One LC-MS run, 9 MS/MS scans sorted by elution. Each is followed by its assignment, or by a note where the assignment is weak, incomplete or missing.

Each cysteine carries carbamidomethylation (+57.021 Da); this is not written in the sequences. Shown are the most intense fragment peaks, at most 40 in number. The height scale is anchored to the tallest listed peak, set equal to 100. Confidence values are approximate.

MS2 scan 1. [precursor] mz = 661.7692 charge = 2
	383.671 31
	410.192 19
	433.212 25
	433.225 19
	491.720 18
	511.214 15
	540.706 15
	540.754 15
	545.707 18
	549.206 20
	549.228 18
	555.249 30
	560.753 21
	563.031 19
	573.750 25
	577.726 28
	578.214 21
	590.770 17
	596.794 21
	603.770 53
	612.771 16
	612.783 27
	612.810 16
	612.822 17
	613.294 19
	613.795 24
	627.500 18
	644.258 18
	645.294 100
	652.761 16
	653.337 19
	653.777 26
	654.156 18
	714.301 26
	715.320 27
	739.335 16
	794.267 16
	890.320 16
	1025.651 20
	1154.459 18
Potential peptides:
#1 PAGPSTS(+79.97)PDGNSR - possible
Precursor neutral mass: 1321.524 Da
Ion assignments:
	383.671 31 = unassigned
	410.192 19 = unassigned
	433.212 25 = y(4)
	433.225 19 = unassigned
	491.720 18 = unassigned
	511.214 15 = unassigned
	540.706 15 = y(10)-NH3^2
	540.754 15 = unassigned
	545.707 18 = unassigned
	549.206 20 = y(10)^2
	549.228 18 = unassigned
	555.249 30 = unassigned
	560.753 21 = unassigned
	563.031 19 = unassigned
	573.750 25 = unassigned
	577.726 28 = y(11)^2
	578.214 21 = unassigned
	590.770 17 = unassigned
	596.794 21 = unassigned
	603.770 53 = unassigned
	612.771 16 = unassigned
	612.783 27 = parent-H3PO4^2
	612.810 16 = unassigned
	612.822 17 = unassigned
	613.294 19 = unassigned
	613.795 24 = unassigned
	627.500 18 = unassigned
	644.258 18 = unassigned
	645.294 100 = y(6)
	652.761 16 = parent-H2O^2
	653.337 19 = unassigned
	653.777 26 = unassigned
	654.156 18 = unassigned
	714.301 26 = y(7)-H3PO4
	715.320 27 = unassigned
	739.335 16 = unassigned
	794.267 16 = y(7)-H2O
	890.320 16 = b(9)
	1025.651 20 = unassigned
	1154.459 18 = y(11)

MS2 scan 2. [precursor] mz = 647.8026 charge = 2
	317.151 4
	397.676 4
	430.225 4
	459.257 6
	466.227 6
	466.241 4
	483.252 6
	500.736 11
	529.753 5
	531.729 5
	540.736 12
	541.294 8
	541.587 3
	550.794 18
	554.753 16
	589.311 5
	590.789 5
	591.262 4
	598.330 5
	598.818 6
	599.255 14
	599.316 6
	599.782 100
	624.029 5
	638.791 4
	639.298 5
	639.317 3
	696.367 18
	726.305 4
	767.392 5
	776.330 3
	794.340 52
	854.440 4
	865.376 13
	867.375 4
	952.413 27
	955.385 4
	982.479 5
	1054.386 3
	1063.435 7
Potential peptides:
#1 LTQSAPAS(+79.97)PTNK - confident
PTMs: phosphorylation on S8; Theoretical neutral mass: 1293.5966 Da; Matched intensity: 48%; Backbone bonds with an ion: 7 of 11; Precursor neutral mass: 1293.591 Da
Ion assignments:
	317.151 4 = unassigned
	397.676 4 = y(7)^2
	430.225 4 = b(4)
	459.257 6 = y(4)
	466.227 6 = unassigned
	466.241 4 = unassigned
	483.252 6 = b(5)-H2O
	500.736 11 = unassigned
	529.753 5 = unassigned
	531.729 5 = y(10)-H2O^2
	540.736 12 = y(10)^2
	541.294 8 = unassigned
	541.587 3 = unassigned
	550.794 18 = unassigned
	554.753 16 = unassigned
	589.311 5 = unassigned
	590.789 5 = unassigned
	591.262 4 = y(11)^2
	598.330 5 = b(6)
	598.818 6 = parent-H3PO4^2
	599.255 14 = unassigned
	599.316 6 = y(6)-H3PO4
	599.782 100 = unassigned
	624.029 5 = unassigned
	638.791 4 = parent-H2O^2
	639.298 5 = parent-NH3^2
	639.317 3 = unassigned
	696.367 18 = y(7)-H3PO4
	726.305 4 = unassigned
	767.392 5 = y(8)-H3PO4
	776.330 3 = y(7)-H2O
	794.340 52 = y(7)
	854.440 4 = y(9)-H3PO4
	865.376 13 = y(8)
	867.375 4 = unassigned
	952.413 27 = y(9)
	955.385 4 = unassigned
	982.479 5 = y(10)-H3PO4
	1054.386 3 = unassigned
	1063.435 7 = y(10)-NH3

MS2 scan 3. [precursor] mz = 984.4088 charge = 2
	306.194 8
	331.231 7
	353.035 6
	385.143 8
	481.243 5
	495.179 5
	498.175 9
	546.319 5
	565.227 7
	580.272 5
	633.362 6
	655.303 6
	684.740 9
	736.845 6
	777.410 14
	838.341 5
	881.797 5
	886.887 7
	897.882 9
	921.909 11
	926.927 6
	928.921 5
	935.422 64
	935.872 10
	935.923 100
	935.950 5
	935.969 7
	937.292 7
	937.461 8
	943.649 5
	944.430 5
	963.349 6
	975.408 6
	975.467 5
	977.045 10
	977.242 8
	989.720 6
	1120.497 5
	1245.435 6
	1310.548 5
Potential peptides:
#1 PPGQEAGS(+79.97)EEEGSSASGLAK - probable
PTMs: phosphorylation on S8; Theoretical neutral mass: 1966.8157 Da; Matched intensity: 53%; Backbone bonds with an ion: 6 of 19; Precursor neutral mass: 1966.803 Da
Ion assignments:
	306.194 8 = unassigned
	331.231 7 = y(3)
	353.035 6 = unassigned
	385.143 8 = unassigned
	481.243 5 = unassigned
	495.179 5 = unassigned
	498.175 9 = unassigned
	546.319 5 = y(6)
	565.227 7 = unassigned
	580.272 5 = b(6)
	633.362 6 = y(7)
	655.303 6 = unassigned
	684.740 9 = unassigned
	736.845 6 = unassigned
	777.410 14 = y(9)
	838.341 5 = unassigned
	881.797 5 = unassigned
	886.887 7 = y(19)-H3PO4^2
	897.882 9 = unassigned
	921.909 11 = unassigned
	926.927 6 = unassigned
	928.921 5 = unassigned
	935.422 64 = parent-H3PO4^2
	935.872 10 = y(19)^2
	935.923 100 = parent-H3PO4^2 iso1
	935.950 5 = unassigned
	935.969 7 = unassigned
	937.292 7 = unassigned
	937.461 8 = unassigned
	943.649 5 = unassigned
	944.430 5 = unassigned
	963.349 6 = unassigned
	975.408 6 = parent-H2O^2
	975.467 5 = unassigned
	977.045 10 = unassigned
	977.242 8 = unassigned
	989.720 6 = unassigned
	1120.497 5 = unassigned
	1245.435 6 = unassigned
	1310.548 5 = unassigned

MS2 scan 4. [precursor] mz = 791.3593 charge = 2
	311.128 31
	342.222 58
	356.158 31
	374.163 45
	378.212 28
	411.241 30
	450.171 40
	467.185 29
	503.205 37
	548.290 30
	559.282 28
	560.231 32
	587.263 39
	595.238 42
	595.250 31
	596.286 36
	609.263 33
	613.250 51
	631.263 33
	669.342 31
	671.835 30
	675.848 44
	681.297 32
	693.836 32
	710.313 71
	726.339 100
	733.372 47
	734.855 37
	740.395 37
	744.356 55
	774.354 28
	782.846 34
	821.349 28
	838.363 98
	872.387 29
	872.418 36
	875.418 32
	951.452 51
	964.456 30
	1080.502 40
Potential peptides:
#1 EGSTQQLQTTS(+79.97)PKP - likely
#2 EGSTQQLQTT(+79.97)SPKP - unlikely
Same sequence; the site is what is uncertain.
Precursor neutral mass: 1580.704 Da
Ion assignments (top candidate):
	311.128 31 = unassigned
	342.222 58 = unassigned
	356.158 31 = unassigned
	374.163 45 = internal GSTQ
	378.212 28 = unassigned
	411.241 30 = unassigned
	450.171 40 = unassigned
	467.185 29 = unassigned
	503.205 37 = b(5)
	548.290 30 = unassigned
	559.282 28 = unassigned
	560.231 32 = unassigned
	587.263 39 = unassigned
	595.238 42 = unassigned
	595.250 31 = unassigned
	596.286 36 = unassigned
	609.263 33 = y(5)
	613.250 51 = b(6)-H2O
	631.263 33 = b(6)
	669.342 31 = unassigned
	671.835 30 = unassigned
	675.848 44 = unassigned
	681.297 32 = unassigned
	693.836 32 = unassigned
	710.313 71 = y(6)
	726.339 100 = b(7)-H2O
	733.372 47 = unassigned
	734.855 37 = unassigned
	740.395 37 = y(7)-H3PO4
	744.356 55 = b(7)
	774.354 28 = unassigned
	782.846 34 = parent-NH3^2
	821.349 28 = y(7)-NH3
	838.363 98 = y(7)
	872.387 29 = unassigned
	872.418 36 = b(8)
	875.418 32 = unassigned
	951.452 51 = y(8)
	964.456 30 = unassigned
	1080.502 40 = unassigned

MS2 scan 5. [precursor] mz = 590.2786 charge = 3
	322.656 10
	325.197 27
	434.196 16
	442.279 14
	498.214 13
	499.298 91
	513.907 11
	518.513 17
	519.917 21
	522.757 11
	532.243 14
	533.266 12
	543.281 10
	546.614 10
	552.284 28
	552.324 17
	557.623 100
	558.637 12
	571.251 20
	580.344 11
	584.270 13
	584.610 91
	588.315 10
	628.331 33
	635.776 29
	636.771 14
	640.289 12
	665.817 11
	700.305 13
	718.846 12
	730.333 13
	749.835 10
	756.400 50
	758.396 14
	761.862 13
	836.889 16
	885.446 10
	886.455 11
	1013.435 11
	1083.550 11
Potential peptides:
#1 PARPPS(+79.97)PTEQEGAVPR - probable
#2 PARPPSPT(+79.97)EQEGAVPR - unlikely
Same sequence; the site is what is uncertain.
PTMs: phosphorylation on S6; Theoretical neutral mass: 1767.8305 Da; Matched intensity: 65%; Backbone bonds with an ion: 7 of 15; Precursor neutral mass: 1767.814 Da
Ion assignments (top candidate):
	322.656 10 = unassigned
	325.197 27 = b(3)
	434.196 16 = b(8)-NH3^2
	442.279 14 = y(4)
	498.214 13 = b(9)-H2O^2
	499.298 91 = y(5)
	513.907 11 = unassigned
	518.513 17 = unassigned
	519.917 21 = unassigned
	522.757 11 = unassigned
	532.243 14 = unassigned
	533.266 12 = y(10)-H2O^2
	543.281 10 = unassigned
	546.614 10 = unassigned
	552.284 28 = unassigned
	552.324 17 = unassigned
	557.623 100 = parent-H3PO4^3
	558.637 12 = unassigned
	571.251 20 = b(10)^2
	580.344 11 = unassigned
	584.270 13 = parent-H2O^3
	584.610 91 = parent-NH3^3
	588.315 10 = b(6)-H3PO4
	628.331 33 = y(6)
	635.776 29 = b(11)^2
	636.771 14 = unassigned
	640.289 12 = unassigned
	665.817 11 = unassigned
	700.305 13 = unassigned
	718.846 12 = unassigned
	730.333 13 = unassigned
	749.835 10 = unassigned
	756.400 50 = y(7)
	758.396 14 = unassigned
	761.862 13 = unassigned
	836.889 16 = unassigned
	885.446 10 = y(8)
	886.455 11 = y(8) iso1
	1013.435 11 = b(9)
	1083.550 11 = y(10)

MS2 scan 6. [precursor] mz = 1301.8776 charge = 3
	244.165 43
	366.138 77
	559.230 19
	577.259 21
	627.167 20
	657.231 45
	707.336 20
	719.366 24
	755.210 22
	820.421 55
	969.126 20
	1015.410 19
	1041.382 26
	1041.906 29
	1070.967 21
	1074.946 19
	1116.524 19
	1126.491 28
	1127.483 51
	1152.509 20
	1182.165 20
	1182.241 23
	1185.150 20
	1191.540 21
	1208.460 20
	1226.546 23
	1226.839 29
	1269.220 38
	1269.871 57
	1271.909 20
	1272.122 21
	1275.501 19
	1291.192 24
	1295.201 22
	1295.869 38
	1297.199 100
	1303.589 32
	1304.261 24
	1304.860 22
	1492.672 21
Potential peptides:
#1 VES(+79.97)DDEKPLDDETVNEDASNENSENDITM(+15.99)QSLPK - possible
Precursor neutral mass: 3902.611 Da
Ion assignments:
	244.165 43 = y(2)
	366.138 77 = unassigned
	559.230 19 = unassigned
	577.259 21 = unassigned
	627.167 20 = unassigned
	657.231 45 = b(6)-H3PO4
	707.336 20 = unassigned
	719.366 24 = y(6)
	755.210 22 = b(6)
	820.421 55 = y(7)
	969.126 20 = unassigned
	1015.410 19 = unassigned
	1041.382 26 = unassigned
	1041.906 29 = unassigned
	1070.967 21 = unassigned
	1074.946 19 = unassigned
	1116.524 19 = unassigned
	1126.491 28 = y(20)^2
	1127.483 51 = unassigned
	1152.509 20 = unassigned
	1182.165 20 = unassigned
	1182.241 23 = unassigned
	1185.150 20 = unassigned
	1191.540 21 = unassigned
	1208.460 20 = b(10)
	1226.546 23 = y(22)^2
	1226.839 29 = unassigned
	1269.220 38 = parent-H3PO4^3
	1269.871 57 = unassigned
	1271.909 20 = unassigned
	1272.122 21 = unassigned
	1275.501 19 = unassigned
	1291.192 24 = unassigned
	1295.201 22 = unassigned
	1295.869 38 = parent-H2O^3
	1297.199 100 = unassigned
	1303.589 32 = unassigned
	1304.261 24 = unassigned
	1304.860 22 = unassigned
	1492.672 21 = y(13)

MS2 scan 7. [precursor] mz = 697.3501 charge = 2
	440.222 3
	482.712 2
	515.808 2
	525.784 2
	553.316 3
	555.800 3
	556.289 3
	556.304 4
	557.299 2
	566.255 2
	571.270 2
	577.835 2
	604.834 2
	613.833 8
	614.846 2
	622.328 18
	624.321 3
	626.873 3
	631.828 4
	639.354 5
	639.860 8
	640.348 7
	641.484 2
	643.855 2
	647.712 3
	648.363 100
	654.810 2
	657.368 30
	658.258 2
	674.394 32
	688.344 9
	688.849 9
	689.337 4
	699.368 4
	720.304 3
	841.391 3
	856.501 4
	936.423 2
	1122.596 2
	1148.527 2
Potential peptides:
#1 PADRLS(+79.97)PFLAAR - confident
PTMs: phosphorylation on S6; Theoretical neutral mass: 1392.6915 Da; Matched intensity: 76%; Backbone bonds with an ion: 6 of 11; Precursor neutral mass: 1392.686 Da
Ion assignments:
	440.222 3 = b(4)
	482.712 2 = b(8)^2
	515.808 2 = unassigned
	525.784 2 = b(10)-H3PO4^2
	553.316 3 = b(5)
	555.800 3 = y(9)^2
	556.289 3 = unassigned
	556.304 4 = y(9)^2 iso1
	557.299 2 = unassigned
	566.255 2 = b(10)-NH3^2
	571.270 2 = unassigned
	577.835 2 = unassigned
	604.834 2 = unassigned
	613.833 8 = unassigned
	614.846 2 = unassigned
	622.328 18 = b(6)-H3PO4
	624.321 3 = unassigned
	626.873 3 = unassigned
	631.828 4 = unassigned
	639.354 5 = unassigned
	639.860 8 = unassigned
	640.348 7 = unassigned
	641.484 2 = unassigned
	643.855 2 = unassigned
	647.712 3 = unassigned
	648.363 100 = parent-H3PO4^2
	654.810 2 = unassigned
	657.368 30 = y(6)-NH3
	658.258 2 = unassigned
	674.394 32 = y(6)
	688.344 9 = parent-H2O^2
	688.849 9 = parent-NH3^2
	689.337 4 = unassigned
	699.368 4 = unassigned
	720.304 3 = b(6)
	841.391 3 = y(7)
	856.501 4 = y(8)-H3PO4
	936.423 2 = unassigned
	1122.596 2 = unassigned
	1148.527 2 = b(10)

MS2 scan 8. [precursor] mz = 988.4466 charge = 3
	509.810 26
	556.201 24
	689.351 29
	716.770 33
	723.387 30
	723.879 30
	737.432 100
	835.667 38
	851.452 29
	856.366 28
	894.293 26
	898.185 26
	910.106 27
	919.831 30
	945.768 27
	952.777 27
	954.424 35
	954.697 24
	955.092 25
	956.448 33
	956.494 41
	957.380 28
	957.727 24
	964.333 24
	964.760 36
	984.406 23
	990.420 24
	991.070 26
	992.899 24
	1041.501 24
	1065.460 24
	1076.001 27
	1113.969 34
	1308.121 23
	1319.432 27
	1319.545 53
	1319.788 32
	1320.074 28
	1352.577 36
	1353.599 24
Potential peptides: not identified
Precursor neutral mass: 2962.318 Da

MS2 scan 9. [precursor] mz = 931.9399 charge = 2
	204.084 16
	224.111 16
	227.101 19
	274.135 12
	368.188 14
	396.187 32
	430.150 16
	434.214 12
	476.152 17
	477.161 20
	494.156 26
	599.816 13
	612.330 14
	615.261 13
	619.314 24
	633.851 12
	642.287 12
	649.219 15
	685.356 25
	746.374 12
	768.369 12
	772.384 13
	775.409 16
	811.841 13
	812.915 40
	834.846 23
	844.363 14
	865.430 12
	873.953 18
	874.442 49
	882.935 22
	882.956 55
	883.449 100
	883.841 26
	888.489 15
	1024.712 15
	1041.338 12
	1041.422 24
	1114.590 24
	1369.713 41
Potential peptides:
#1 AS(+79.97)PGTPGTPELRPTFSPA - probable
PTMs: phosphorylation on S2; Theoretical neutral mass: 1861.8611 Da; Matched intensity: 40%; Backbone bonds with an ion: 7 of 17; Precursor neutral mass: 1861.865 Da
Ion assignments:
	204.084 16 = unassigned
	224.111 16 = unassigned
	227.101 19 = unassigned
	274.135 12 = y(3)
	368.188 14 = unassigned
	396.187 32 = b(5)-H3PO4
	430.150 16 = unassigned
	434.214 12 = unassigned
	476.152 17 = b(5)-H2O
	477.161 20 = unassigned
	494.156 26 = b(5)
	599.816 13 = y(11)-NH3^2
	612.330 14 = unassigned
	615.261 13 = unassigned
	619.314 24 = y(6)
	633.851 12 = unassigned
	642.287 12 = unassigned
	649.219 15 = unassigned
	685.356 25 = y(13)^2
	746.374 12 = b(15)-H3PO4^2
	768.369 12 = unassigned
	772.384 13 = unassigned
	775.409 16 = y(7)
	811.841 13 = unassigned
	812.915 40 = y(16)^2
	834.846 23 = unassigned
	844.363 14 = unassigned
	865.430 12 = unassigned
	873.953 18 = unassigned
	874.442 49 = unassigned
	882.935 22 = unassigned
	882.956 55 = parent-H3PO4^2
	883.449 100 = unassigned
	883.841 26 = unassigned
	888.489 15 = y(8)
	1024.712 15 = unassigned
	1041.338 12 = unassigned
	1041.422 24 = unassigned
	1114.590 24 = y(10)
	1369.713 41 = y(13)

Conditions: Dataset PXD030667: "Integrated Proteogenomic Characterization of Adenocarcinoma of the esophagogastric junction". This one is from Homo sapiens. Proteogenomic study of adenocarcinoma of the esophagogastric junction (AEG), profiling the proteome and phosphoproteome of tumor tissues and paired normal adjacent tissues from 103 untreated patients. Tumor versus normal differences and proteomic subtypes of tumors were examined. Tissue ground in liquid nitrogen, Triton X-100 lysis, TCA precipitation, trypsin digestion; IMAC phosphopeptide enrichment for phosphoproteome; nanoElute nanoLC on 25 cm C18 column, timsTOF Pro in PASEF mode. Proteins were cut into peptides with trypsin.